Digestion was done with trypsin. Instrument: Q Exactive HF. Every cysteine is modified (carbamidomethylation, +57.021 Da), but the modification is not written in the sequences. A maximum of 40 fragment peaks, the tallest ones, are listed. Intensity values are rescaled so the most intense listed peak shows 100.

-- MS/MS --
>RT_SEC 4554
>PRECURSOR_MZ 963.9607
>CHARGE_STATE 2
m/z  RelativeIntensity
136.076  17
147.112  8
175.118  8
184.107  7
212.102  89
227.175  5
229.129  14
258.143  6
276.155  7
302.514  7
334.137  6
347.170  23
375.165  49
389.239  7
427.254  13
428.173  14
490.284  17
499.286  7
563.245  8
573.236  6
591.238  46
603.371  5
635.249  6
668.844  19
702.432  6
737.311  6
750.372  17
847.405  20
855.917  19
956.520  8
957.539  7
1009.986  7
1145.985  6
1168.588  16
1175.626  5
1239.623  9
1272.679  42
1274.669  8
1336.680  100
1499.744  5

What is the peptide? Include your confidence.
1. TDPNYPAGFM(+15.99)DVITIEK 0.99

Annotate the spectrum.
imm. Y 136.076
y_1 147.112
int. PN-CO 184.107
int. PN 212.102
y_2-H2O 258.143
y_2 276.155
int. PNY 375.165
y_3 389.239
b_4 428.173
y_4 490.284
a_5 563.245
b_5-H2O 573.236
b_5 591.238
y_5 603.371
int. PAGFM(+15.99)D 635.249
y_12++ 668.844
y_6 702.432
y_13++ 750.372
y_15-NH3++ 847.405
y_15++ 855.917
y_10 1168.588
y_11-CH4SO 1175.626
y_11 1239.623
y_12-CH4SO 1272.679
y_12 1336.680
y_13 1499.744

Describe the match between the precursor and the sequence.
The mass error is -0.6 ppm, as the calculated m/z is 963.9613.

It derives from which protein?
40S ribosomal protein S4 (100115802, A0A7M7G1B5), residues 78 to 94.